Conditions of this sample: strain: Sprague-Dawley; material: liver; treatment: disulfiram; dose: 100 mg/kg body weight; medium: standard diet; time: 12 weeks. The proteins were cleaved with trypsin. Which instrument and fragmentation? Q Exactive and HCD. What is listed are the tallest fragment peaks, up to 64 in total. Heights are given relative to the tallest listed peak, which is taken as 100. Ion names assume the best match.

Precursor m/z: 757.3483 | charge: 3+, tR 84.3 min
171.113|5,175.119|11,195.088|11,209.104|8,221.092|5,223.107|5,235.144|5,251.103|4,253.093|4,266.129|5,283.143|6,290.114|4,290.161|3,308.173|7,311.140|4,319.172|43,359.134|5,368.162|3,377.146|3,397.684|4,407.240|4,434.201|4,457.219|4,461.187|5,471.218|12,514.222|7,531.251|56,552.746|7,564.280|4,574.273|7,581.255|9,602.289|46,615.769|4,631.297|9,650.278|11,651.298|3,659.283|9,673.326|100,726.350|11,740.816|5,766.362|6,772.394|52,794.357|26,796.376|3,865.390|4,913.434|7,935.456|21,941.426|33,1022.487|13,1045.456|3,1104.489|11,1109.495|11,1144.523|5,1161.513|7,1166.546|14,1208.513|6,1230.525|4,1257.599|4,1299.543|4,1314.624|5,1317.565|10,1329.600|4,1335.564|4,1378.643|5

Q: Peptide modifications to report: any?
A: No, nothing to report.

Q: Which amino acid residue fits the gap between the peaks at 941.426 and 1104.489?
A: Gap: 163.063 | Match: tyrosine (Y) | Residue mass: 163.063

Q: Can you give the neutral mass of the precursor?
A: From (m/z − 1.00728) × 3 we get 2269.023 Da.

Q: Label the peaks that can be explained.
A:
  175.119 y1 +R
  319.172 y3 +GS
  434.201 y4 +D
  531.251 y5 +P
  266.129 y5(2+)
  602.289 y6 +A
  673.326 y7 +A
  772.394 y8 +V
  935.456 y9 +Y
  1022.487 y10 +S
  1166.546 y12 +GS
  1329.600 y13 +Y
  209.104 b2 +AH
  461.187 b4 +HD
  574.273 b5 +L
  631.297 b6 +G
  794.357 b7 +Y
  397.684 b7(2+)
  941.426 b8 +F
  471.218 b8(2+)
  1104.489 b9 +Y
  552.746 b9(2+)
  1161.513 b10 +G
  581.255 b10(2+)
  1335.564 b12 +SS
  514.222 y5-17
  1230.525 b11-18
  615.769 b11-18(2+)
  1317.565 b12-18
  659.283 b12-18(2+)
  740.816 b13-18(2+)
  766.362 a7
  913.434 a8
  171.113 internal LG
  221.092 internal GY
  223.107 internal SY-28
  251.103 internal SY
  253.093 internal HD
  283.143 internal YF-28
  311.140 internal YF
  368.162 internal GYF

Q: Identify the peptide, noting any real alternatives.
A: AHHDLGYFYGSSYVAAPDGSR
Posterior probability: 0.99

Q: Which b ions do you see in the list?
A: b2, b4, b5, b6, b7, b8, b9, b10 and b12.

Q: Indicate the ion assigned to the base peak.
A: m/z: 673.326 | Ion: y7 | Description: the last 7 residues (AAPDGSR), charge 1+